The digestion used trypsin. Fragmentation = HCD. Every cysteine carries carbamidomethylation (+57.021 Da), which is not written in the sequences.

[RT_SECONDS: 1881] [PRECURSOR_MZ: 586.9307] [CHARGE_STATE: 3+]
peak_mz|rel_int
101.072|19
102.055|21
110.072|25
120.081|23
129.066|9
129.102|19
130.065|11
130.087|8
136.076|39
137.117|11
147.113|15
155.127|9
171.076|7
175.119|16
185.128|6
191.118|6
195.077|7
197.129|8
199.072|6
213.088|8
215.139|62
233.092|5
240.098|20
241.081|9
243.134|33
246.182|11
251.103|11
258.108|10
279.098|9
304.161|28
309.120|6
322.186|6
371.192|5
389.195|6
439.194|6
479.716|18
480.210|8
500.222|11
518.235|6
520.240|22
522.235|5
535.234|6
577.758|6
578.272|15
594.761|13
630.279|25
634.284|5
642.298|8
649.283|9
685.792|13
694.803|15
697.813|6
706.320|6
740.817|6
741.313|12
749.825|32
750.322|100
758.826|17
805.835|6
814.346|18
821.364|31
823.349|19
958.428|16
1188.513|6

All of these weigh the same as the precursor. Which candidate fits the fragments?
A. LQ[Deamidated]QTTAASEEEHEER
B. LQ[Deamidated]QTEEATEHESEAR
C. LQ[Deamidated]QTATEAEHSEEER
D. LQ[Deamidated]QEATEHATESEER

Which one? D, LQ[Deamidated]QEATEHATESEER. Matched b and y ion counts: 7 for A, 9 for B, 8 for C and 16 for D.

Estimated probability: 99%
Ion assignments:
* 175.119 = y1 +R
* 304.161 = y2 +E
* 520.240 = y4 +SE
* 649.283 = y5 +E
* 750.322 = y6 +T
* 821.364 = y7 +A
* 958.428 = y8 +H
* 479.716 = y8(2+)
* 1188.513 = y10 +TE
* 594.761 = y10(2+)
* 630.279 = y11(2+) +A
* 694.803 = y12(2+) +E
* 758.826 = y13(2+) +Q
* 823.349 = y14(2+) +Q[Deamidated]
* 243.134 = b2 +LQ[Deamidated]
* 371.192 = b3 +Q
* 535.234 = y9-H2O(2+)
* 685.792 = y12-H2O(2+)
* 749.825 = y13-H2O(2+)
* 814.346 = y14-H2O(2+)
* 215.139 = a2
* 258.108 = Q[Deamidated]Q internal
* 439.194 = ATEH internal
* 101.072 = immonium Q
* 102.055 = immonium E
* 110.072 = immonium H